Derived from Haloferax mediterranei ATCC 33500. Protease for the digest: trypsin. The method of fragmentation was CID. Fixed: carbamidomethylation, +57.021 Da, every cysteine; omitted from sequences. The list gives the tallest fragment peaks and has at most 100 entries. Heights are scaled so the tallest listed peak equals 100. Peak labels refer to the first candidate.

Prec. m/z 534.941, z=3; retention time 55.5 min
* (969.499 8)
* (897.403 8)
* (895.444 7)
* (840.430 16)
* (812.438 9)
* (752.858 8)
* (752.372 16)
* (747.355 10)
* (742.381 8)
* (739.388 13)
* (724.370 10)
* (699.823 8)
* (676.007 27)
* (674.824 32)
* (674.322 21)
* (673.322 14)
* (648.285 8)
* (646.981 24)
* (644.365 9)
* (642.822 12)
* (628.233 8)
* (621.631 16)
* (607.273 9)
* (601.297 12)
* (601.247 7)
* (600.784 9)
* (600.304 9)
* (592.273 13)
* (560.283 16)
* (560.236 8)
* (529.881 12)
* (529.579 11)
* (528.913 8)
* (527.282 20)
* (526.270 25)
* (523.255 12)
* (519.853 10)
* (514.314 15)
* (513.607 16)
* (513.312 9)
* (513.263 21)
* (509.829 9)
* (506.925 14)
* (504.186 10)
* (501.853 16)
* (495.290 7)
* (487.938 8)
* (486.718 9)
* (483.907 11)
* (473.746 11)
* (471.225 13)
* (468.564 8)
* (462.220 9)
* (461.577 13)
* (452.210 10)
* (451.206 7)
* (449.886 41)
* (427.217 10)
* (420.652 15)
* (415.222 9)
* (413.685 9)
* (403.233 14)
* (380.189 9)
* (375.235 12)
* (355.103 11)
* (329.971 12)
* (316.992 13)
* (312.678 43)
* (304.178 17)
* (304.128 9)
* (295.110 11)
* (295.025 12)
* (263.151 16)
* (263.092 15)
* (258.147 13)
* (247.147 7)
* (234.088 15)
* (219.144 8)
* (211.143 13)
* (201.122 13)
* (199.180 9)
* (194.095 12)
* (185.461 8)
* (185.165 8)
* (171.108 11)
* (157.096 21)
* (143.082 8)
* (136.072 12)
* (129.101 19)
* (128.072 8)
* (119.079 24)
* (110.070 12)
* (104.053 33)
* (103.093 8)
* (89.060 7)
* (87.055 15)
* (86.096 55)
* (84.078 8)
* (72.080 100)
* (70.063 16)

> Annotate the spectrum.
y4^2 (263.151), y5^2 (312.678), y6 (739.388), y7 (840.430), y9^2 (527.282), y10^2 (600.784), y11^2 (674.322), y11^3 (449.886), y13^2 (752.372), b2 (157.096), b4 (403.233), y10-NH3^2 (592.273), a2 (129.101), a4 (375.235), prec-CH4SO^3 (513.607), immonium V (72.080), immonium N (87.055), immonium M (104.053), immonium H (110.070), y11^2 iso1 (674.824)

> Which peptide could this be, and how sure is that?
VGVFM(ox)NVTDVHVNR
Estimated confidence: 99%